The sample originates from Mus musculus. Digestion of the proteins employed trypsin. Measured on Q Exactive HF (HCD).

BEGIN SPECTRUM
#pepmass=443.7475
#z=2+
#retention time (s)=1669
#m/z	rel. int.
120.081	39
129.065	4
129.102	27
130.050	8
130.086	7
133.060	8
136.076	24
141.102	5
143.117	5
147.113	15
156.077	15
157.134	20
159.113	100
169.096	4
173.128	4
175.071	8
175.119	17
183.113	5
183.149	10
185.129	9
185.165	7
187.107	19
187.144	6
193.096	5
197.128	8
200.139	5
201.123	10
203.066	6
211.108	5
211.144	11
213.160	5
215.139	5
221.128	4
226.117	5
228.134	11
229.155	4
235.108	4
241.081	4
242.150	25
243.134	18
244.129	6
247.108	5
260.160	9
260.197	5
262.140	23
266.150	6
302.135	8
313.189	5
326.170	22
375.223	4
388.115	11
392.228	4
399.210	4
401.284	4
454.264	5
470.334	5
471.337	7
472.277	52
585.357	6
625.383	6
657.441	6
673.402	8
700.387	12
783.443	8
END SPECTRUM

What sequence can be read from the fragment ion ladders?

For the precursor at m/z 443.7475 in charge state 2+, the neutral mass is 885.480 Da.

y-ion ladder, read starting at the C-terminus, from H2O plus a proton (19.018):
y1 147.113: +128.095 = K
y2 262.140: +115.027 = D
y3 375.223: +113.083 = L/I
y4 472.277: +97.054 = P
y5 585.357: +113.080 = L/I
Last y -> MH+ (whole peptide): 301.13 = unidentified residues

Sequence with mass gaps: <gap 301.13>LPLDK. Each L may be isoleucine.

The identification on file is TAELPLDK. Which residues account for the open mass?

The gap of 301.13 is TAE, calculated 301.127.
Peptide mass: 885.481 Da (calculated).

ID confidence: 98%
Assignments:
ion	m/z
y1-H2O+	129.10
y1-NH3+	130.09
y1+	147.11
y2-H2O+	244.13
y2+	262.14
b3+	302.14
y3+	375.22
y4-H2O+	454.26
y4+	472.28
y5+	585.36